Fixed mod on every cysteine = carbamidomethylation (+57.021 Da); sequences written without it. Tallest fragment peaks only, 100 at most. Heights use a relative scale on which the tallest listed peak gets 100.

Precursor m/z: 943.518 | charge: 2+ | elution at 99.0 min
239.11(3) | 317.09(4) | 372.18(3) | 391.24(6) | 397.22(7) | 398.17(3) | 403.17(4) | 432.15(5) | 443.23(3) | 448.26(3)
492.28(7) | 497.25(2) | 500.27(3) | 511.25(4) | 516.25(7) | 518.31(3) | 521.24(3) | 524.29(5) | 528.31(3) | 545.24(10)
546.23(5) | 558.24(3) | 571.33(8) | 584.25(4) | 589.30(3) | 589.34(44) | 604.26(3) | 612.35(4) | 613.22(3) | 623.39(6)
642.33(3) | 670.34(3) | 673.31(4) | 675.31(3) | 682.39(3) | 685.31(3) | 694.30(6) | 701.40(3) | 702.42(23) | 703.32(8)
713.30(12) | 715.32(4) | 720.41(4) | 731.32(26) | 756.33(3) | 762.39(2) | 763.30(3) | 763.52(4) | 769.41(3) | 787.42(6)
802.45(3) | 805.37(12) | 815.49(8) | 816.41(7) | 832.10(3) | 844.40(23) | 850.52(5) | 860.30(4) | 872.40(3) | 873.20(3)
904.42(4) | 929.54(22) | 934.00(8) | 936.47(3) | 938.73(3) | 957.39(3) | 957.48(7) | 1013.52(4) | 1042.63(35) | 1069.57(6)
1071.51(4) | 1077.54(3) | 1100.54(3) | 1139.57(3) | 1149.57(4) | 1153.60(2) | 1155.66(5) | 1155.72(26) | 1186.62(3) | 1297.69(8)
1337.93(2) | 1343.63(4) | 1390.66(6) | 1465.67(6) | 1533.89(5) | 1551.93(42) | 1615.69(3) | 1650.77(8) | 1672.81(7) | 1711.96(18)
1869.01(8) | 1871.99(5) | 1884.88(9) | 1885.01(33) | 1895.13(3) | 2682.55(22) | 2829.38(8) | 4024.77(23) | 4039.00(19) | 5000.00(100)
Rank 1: SSCPLWLLNILPTPFK
Probability: 99%
Elemental formula: C90H140N20O22S
Matched intensity: 43%
Order not fixed by the main ion series: P14-K16
Fragment matches: 589.34 [y5], 1551.93 [y13], 1042.63 [y9], 1155.72 [y10], 731.32 [b6], 702.42 [y6], 844.40 [b7], 929.54 [y8], 1711.96 [y14], 713.30 [b6-H2O], 545.24 [b5], 815.49 [y7], 1297.69 [b11], 703.32 [a6], 571.33 [y5-H2O], 397.22 [internal PLW], 816.41 [a7], 957.48 [b8], 492.28 [y4], 391.24 [y3], 623.39 [internal PLWLL], 432.15 [b4], 1533.89 [y13-H2O], 317.09 [b3-H2O], 1071.51 [b9]

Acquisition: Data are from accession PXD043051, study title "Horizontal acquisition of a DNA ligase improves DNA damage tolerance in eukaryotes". Derived from Adineta vaga. The peptides come from proteins digested with trypsin. The mass spectrometer used for acquisition was timsTOF Pro.